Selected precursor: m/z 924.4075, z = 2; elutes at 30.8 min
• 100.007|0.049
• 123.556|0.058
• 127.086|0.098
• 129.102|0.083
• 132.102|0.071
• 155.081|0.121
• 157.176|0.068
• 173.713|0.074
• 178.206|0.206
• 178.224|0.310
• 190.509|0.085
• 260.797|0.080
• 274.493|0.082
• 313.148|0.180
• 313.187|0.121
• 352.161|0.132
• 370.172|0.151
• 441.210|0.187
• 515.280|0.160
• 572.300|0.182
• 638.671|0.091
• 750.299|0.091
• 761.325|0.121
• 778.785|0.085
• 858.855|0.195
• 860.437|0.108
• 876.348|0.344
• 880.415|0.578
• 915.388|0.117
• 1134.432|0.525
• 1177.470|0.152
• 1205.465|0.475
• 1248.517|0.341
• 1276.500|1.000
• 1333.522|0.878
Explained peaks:
  132.102 y1+ +L
  515.280 y5+
  572.300 y6+ +G
  761.325 b6+
  876.348 b7+ +D
  1134.432 b9+ +EE
  1205.465 b10+ +A
  1276.500 b11+ +A
  1333.522 b12+ +G
  858.855 b16++
  313.187 y3-H2O+
  750.299 b14-H2O++
  1177.470 a10+
  1248.517 a11+
  915.388 prec-H2O++
  127.086 int. GP-CO
  155.081 int. GP
  313.148 int. PSQ
  370.172 int. GPSQ
Assignment: DRWSSEDEEAAGPSQAL
Estimated confidence: highly likely, 90%
Monoisotopic mass: 1846.7969 Da; Explained intensity: 70%; Observed mass: 1846.800 Da; Cleavage: one end was not made by the enzyme; Order taken from the database: D1-E6, P13-A16

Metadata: Conditions of this sample: run type: standard; material: synthetic tryptic peptide pool. Mass spectrometer Orbitrap Fusion ETD, fragmentation HCD. The peptides are synthetic standards.